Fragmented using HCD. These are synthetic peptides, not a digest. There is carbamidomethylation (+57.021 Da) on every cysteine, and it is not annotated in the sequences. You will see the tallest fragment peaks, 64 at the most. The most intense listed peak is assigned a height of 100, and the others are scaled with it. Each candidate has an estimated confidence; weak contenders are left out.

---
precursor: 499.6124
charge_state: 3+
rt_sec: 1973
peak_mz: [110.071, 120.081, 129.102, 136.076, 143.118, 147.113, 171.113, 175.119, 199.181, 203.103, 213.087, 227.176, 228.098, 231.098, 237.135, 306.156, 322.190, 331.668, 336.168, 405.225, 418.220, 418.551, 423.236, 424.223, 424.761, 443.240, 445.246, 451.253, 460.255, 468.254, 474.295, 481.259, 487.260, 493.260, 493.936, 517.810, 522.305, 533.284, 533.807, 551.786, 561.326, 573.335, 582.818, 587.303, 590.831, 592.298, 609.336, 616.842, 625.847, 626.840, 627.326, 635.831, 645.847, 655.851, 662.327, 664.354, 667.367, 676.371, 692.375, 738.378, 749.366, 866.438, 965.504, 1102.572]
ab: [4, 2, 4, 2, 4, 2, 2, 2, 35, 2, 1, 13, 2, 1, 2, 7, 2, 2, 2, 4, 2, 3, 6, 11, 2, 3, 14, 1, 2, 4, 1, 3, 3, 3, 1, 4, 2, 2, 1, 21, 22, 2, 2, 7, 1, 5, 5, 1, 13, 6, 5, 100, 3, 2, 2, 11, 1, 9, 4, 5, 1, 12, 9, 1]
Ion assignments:
y1 +R 175.119
y2 +F 322.190
y3 +T 423.236
y4 +V 522.305
y5 +S 609.336
y6 +E 738.378
y7 +Q 866.438
y8 +V 965.504
y9 +H 1102.572
y9 2+ 551.786
y10 2+ +A 587.303
y11 2+ +P 635.831
y11 3+ 424.223
y12 2+ +L 692.375
b2 +LL 227.176
y3-H2O 405.225
a2 199.181
parent-NH3 3+ 493.936
internal HV 237.135
internal PAH 306.156
internal PAHVQ 533.284
internal PAHVQE 662.327
imm. H 110.071
imm. F 120.081
Match: LLPAHVQESVTFR - high, 99%
Monoisotopic mass: 1495.8147 Da
Precursor error: +0.4 ppm
Matched intensity: 63%
Backbone bonds with an ion: 12 of 12
Order taken from the database: none